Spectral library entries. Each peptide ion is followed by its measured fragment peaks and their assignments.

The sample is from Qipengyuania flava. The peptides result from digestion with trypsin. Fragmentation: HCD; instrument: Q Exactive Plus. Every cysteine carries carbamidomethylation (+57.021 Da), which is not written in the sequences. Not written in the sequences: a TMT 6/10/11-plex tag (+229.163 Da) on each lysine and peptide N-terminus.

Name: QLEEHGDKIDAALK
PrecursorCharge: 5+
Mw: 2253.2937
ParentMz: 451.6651
data:
  110.071: 420  # H immonium
  120.081: 30
  143.118: 194
  175.118: 23
  230.170: 358  # intact tag
  242.185: 87
  245.182: 30  # y2++
  248.179: 59
  358.228: 84  # b1+
  375.270: 30
  376.226: 26
  376.275: 999  # y1+
  410.728: 22
  419.734: 55
  433.731: 136  # b5++
  447.310: 25
  448.243: 50
  456.591: 59
  462.241: 26  # b6++
  465.925: 227  # b8+++
  471.312: 63  # b2+
  489.359: 309  # y2+
  494.619: 24
  503.620: 76  # b9+++
  503.954: 77  # b9+++ iso1
  509.296: 25
  519.756: 133  # b7++
  535.956: 29
  536.288: 64
  541.629: 64
  541.962: 804  # b10+++
  561.296: 28
  565.640: 245  # b11+++
  586.376: 28  # DKI internal
  589.318: 74  # b12+++
  600.352: 149  # b3+
  633.391: 150
  701.399: 65  # a4+
  729.396: 261  # b4+
  758.423: 135
Assignment confidence: secure, 99%